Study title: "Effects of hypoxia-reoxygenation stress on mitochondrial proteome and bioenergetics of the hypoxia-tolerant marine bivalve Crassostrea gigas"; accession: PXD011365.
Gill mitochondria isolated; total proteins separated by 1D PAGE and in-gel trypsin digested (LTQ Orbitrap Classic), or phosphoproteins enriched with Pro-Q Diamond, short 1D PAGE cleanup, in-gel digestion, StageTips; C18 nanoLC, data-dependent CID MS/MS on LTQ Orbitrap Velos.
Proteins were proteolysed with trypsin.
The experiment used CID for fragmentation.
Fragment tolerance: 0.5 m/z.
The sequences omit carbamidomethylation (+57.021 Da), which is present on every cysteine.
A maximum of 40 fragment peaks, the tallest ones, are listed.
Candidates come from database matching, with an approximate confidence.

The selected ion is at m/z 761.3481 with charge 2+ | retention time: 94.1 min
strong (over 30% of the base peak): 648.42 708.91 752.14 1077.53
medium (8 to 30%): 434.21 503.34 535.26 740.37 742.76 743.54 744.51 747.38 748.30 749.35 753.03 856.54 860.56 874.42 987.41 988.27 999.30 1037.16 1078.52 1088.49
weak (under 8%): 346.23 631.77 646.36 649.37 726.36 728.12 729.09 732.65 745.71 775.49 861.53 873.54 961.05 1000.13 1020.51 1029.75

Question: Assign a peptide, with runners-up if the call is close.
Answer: DDDVGCIVLTGSDR, 99%

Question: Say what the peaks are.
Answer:
434.21  y4+
535.26  y5+
648.42  y6+
747.38  y7+
860.56  y8+
1020.51  y9+
1077.53  y10+
646.36  y12++
346.23  b3+
775.49  b7+
874.42  b8+
987.41  b9+
1088.49  b10+
752.14  precursor-H2O++
649.37  y6+ isotope
748.30  y7+ isotope
861.53  y8+ isotope
988.27  b9+ isotope
1078.52  y10+ isotope